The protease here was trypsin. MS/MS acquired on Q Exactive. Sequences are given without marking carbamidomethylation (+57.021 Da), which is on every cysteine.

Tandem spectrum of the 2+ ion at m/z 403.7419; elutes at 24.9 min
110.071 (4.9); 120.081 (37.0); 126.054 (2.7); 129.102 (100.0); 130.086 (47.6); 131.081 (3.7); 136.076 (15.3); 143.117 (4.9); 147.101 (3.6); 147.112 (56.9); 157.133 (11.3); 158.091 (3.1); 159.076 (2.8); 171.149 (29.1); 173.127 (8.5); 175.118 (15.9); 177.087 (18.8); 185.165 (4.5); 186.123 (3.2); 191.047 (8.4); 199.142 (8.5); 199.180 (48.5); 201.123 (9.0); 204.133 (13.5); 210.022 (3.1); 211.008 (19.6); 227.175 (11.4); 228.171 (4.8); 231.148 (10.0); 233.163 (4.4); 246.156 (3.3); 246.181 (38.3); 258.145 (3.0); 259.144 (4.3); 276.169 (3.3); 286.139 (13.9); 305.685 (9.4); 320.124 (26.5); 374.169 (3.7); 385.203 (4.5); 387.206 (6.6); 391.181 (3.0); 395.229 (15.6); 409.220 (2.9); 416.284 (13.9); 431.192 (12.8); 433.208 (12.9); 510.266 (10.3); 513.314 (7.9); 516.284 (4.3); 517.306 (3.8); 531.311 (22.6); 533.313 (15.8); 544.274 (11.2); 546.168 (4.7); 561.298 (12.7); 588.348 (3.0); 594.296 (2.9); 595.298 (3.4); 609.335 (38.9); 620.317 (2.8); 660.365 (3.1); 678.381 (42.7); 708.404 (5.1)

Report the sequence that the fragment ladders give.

Precursor m/z 403.7419 at 2+ works out to 805.469 Da neutral mass.

y ladder, starting at 19.018 for water plus a proton, read from the C-terminus:
y1 147.112: +128.094 = K
y2 246.181: +99.069 = V
y4 416.284: +170.103 = perhaps A + V, or G + L/I (order unknown)
y5 531.311: +115.027 = D
y6 678.381: +147.070 = F
Final y -> MH+: 128.10 = K

Take a proton (1.007) as the start and read the b series from the N-terminus:
b2 276.169: +275.162 = perhaps F + K (order unknown)
b 561.298: +285.129 = perhaps E + R, or V + W (order unknown)
b 660.365: +99.067 = V
Step from the final b ion to the whole peptide (MH+ - H2O): 128.10 = K

So far the sequence reads KFD[170.103]VK, with masses in place of the unread parts.

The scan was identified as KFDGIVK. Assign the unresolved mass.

170.103 = GI (calculated 170.106)
Calculated mass 805.470 Da; observed 805.469 Da.

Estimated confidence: probable, 95%
Ions assigned: immonium F 120.081 | y1-18 129.102 | y1-17 130.086 | y1 147.112 | y2-18 228.171 | y2 246.181 | b2-17 259.144 | b2 276.169 | internal DGI 286.139 | internal FDG 320.124 | b3-17 374.169 | internal DGIV 385.203 | prec-17^2 395.229 | y4 416.284 | b4-17 431.192 | internal FDGI 433.208 | y5 531.311 | b5-17 544.274 | b5 561.298 | b6 660.365 | y6 678.381